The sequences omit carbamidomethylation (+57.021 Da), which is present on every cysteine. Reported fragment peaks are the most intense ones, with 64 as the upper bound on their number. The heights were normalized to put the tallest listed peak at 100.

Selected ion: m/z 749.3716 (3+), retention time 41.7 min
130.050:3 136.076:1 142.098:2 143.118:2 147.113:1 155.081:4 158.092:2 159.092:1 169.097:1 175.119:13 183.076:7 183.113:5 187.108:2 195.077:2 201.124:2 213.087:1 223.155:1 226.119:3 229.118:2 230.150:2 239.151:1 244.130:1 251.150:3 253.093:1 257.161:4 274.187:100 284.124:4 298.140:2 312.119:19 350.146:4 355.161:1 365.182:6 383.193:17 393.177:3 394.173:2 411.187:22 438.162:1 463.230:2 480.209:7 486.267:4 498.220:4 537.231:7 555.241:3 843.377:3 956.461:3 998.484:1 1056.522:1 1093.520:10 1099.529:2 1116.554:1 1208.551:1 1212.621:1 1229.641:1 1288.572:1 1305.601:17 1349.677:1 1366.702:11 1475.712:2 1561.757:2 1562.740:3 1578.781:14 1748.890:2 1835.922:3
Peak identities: 175.119: y1 | 274.187: y2 | 486.267: y4 | 1116.554: y9 | 1229.641: y10 | 1366.702: y11 | 1578.781: y13 | 1748.890: y15 | 1835.922: y16 | 183.076: b2 | 312.119: b3 | 411.187: b4 | 498.220: b5 | 555.241: b6 | 158.092: y1-NH3 | 257.161: y2-NH3 | 998.484: y8-NH3 | 1099.529: y9-NH3 | 1212.621: y10-NH3 | 1349.677: y11-NH3 | 1561.757: y13-NH3 | 393.177: b4-H2O | 480.209: b5-H2O | 537.231: b6-H2O | 155.081: a2 | 284.124: a3 | 383.193: a4 | 169.097: int VS-H2O | 187.108: int VS | 201.124: int EV-CO | 213.087: int PD | 223.155: int HL-CO | 226.119: int VSG-H2O | 229.118: int EV | 244.130: int VSG | 251.150: int HL | 253.093: int DH | 350.146: int PDH | 463.230: int IPDH
Shortlist:
#1 [Gln->pyro-Glu]-QAEVSGIPDHLTNCVRPDVR (confident)
Modifications: cyclisation to pyroglutamate on the N-terminus | Error: +0.9 ppm | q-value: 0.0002 | Species: Equus caballus

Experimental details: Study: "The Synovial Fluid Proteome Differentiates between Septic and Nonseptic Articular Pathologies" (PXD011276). Source organism: Equus caballus. Conditions of this sample: material: synovial fluid; health: osteochondrosis; extract: ProteoMiner low-abundance protein enrichment, on-bead tryptic digest. Enzyme: trypsin. Instrument of acquisition: Q Exactive.